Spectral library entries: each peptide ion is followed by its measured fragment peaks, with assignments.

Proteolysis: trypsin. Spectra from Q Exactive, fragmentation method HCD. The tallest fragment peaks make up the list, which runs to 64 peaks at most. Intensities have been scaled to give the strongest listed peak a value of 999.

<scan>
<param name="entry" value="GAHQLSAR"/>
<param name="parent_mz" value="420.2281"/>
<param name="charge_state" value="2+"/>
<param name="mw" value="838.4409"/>
<x>63.175 63.179 63.814 70.066 72.082 74.061 84.081 86.097 87.056 96.771 101.071 110.072 112.087 116.071 129.102 130.086 133.061 136.076 138.066 143.082 147.112 155.093 158.092 161.092 175.119 189.087 192.076 204.135 209.104 215.140 226.118 235.092 236.095 244.132 248.114 249.098 261.154 266.124 266.151 283.151 305.182 306.844 323.679 333.187 338.679 347.688 356.198 358.190 361.190 367.148 367.195 383.206 391.717 394.186 402.183 402.709 411.715 446.271 545.304 556.317 557.302 574.330 632.334 711.385</x>
<height>96 173 30 82 77 21 176 84 39 68 122 817 22 27 265 53 24 103 51 22 136 39 59 60 233 23 24 49 139 22 44 24 51 60 220 44 34 374 21 86 25 41 26 168 290 44 999 22 21 20 72 23 49 117 48 188 115 407 50 56 75 662 51 44</height>
<ion>"" "" "" "" "" "" "" "immonium L/I" "" "" "a2" "immonium H" "immonium R-NH3" "" "" "" "" "" "" "" "" "" "y1-NH3" "" "y1" "" "" "" "int(AH)" "" "" "" "" "" "b3-H2O" "" "" "b3" "" "" "" "" "" "y3" "" "y6-NH3²⁺" "y6²⁺" "" "" "" "" "y7-NH3²⁺" "y7²⁺" "b4" "" "" "p-NH3²⁺" "y4" "" "y5-H2O" "y5-NH3" "y5" "" "y6"</ion>
</scan>
Posterior probability: 99%